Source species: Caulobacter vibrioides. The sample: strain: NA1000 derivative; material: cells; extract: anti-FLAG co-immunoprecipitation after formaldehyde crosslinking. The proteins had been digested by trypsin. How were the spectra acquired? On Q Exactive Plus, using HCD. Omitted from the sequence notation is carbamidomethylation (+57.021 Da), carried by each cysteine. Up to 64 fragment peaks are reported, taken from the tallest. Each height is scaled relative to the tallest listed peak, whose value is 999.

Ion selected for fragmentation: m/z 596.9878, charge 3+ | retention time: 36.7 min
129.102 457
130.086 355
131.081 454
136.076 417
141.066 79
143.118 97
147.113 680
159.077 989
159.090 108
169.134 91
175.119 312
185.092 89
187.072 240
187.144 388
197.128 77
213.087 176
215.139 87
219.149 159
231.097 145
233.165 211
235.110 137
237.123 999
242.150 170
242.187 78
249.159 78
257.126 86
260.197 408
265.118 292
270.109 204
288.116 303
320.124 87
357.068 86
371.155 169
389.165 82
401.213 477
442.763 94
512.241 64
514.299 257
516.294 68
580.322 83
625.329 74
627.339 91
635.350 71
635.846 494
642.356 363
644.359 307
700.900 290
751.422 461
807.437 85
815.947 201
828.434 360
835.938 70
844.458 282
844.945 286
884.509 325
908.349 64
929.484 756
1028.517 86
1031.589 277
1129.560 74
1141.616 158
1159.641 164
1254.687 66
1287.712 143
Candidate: TGETLQQFPREEILK - 99%
PTMs: none | Calculated mass: 1787.9418 Da | Mass error: -0.1 ppm | Cleavages seen: 11 of 14 | Protein: FlaG superfamily protein (CCNA_01529, A0A0H3C860) | Protein's organism: Caulobacter vibrioides
Assignments:
129.102 457 y1-H2O
130.086 355 y1-NH3
131.081 454 a2
136.076 417 none
141.066 79 b2-H2O
143.118 97 none
147.113 680 y1
159.077 989 b2
159.090 108 none
169.134 91 none
175.119 312 none
185.092 89 none
187.072 240 internal GE
187.144 388 y3++
197.128 77 internal TL-H2O
213.087 176 internal ET-H2O
215.139 87 internal TL
219.149 159 none
231.097 145 internal ET
233.165 211 none
235.110 137 none
237.123 999 none
242.150 170 internal LQ
242.187 78 y2-H2O
249.159 78 none
257.126 86 internal QQ
260.197 408 y2
265.118 292 none
270.109 204 b3-H2O
288.116 303 b3
320.124 87 none
357.068 86 none
371.155 169 b4-H2O
389.165 82 b4
401.213 477 none
442.763 94 y7++
512.241 64 none
514.299 257 none
516.294 68 y8++
580.322 83 y9++
625.329 74 internal PREEI
627.339 91 none
635.350 71 y10-H2O++
635.846 494 y10-NH3++
642.356 363 none
644.359 307 y10++
700.900 290 y11++
751.422 461 y12++
807.437 85 y13-NH3++
815.947 201 y13++
828.434 360 none
835.938 70 y14-NH3++
844.458 282 y14++
844.945 286 none
884.509 325 y7
908.349 64 none
929.484 756 none
1028.517 86 none
1031.589 277 y8
1129.560 74 none
1141.616 158 y9-H2O
1159.641 164 y9
1254.687 66 none
1287.712 143 y10